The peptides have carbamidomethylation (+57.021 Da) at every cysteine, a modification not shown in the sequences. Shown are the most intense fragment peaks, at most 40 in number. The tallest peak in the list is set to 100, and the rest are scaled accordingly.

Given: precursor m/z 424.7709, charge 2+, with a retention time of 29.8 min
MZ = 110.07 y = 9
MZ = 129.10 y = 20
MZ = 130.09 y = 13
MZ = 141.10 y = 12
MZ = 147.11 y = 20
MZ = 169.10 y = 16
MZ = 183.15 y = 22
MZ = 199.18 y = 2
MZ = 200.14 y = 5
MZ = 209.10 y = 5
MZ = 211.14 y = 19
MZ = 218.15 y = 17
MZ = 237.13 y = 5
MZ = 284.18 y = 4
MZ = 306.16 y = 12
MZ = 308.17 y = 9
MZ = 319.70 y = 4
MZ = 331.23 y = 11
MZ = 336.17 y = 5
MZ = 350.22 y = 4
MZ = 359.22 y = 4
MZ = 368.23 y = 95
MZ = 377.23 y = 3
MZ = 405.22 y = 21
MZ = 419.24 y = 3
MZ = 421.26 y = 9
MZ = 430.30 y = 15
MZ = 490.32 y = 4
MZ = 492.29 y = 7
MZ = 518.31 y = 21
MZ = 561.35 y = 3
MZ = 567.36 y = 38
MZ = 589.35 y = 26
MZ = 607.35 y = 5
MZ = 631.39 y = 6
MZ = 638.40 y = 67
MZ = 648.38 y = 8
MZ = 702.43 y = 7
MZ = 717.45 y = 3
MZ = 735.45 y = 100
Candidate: IPAHVIAK, very high, 99%
Modifications: none
Elemental formula: C40H69N11O9
Monoisotopic mass: 847.5280 Da
Backbone bonds with an ion: 7 of 7
Protein match: SH3 domain-containing YSC84-like protein 1 (SH3YL1, Q96HL8)
Residues: 36-43
Protein's organism: Homo sapiens
Precursor neutral mass: 847.527 Da
Residues the ladder does not order: none
Identified fragments: 110.07 H immonium; 129.10 y1-H2O+; 130.09 y1-NH3+; 141.10 internal PA-CO; 147.11 y1+; 169.10 internal PA; 183.15 a2+; 200.14 y2-H2O+; 209.10 internal AH; 211.14 b2+; 218.15 y2+; 237.13 internal HV; 284.18 y5++; 306.16 internal PAH; 308.17 internal AHV; 319.70 y6++; 331.23 y3+; 350.22 internal HVI; 368.23 y7++; 405.22 internal PAHV; 419.24 b4+; 421.26 internal AHVI; 430.30 y4+; 518.31 b5+; 567.36 y5+; 589.35 internal PAHVIA; 631.39 b6+; 638.40 y6+; 702.43 b7+; 735.45 y7+

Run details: The sample material stems from Homo sapiens. Fragment ions were generated by HCD.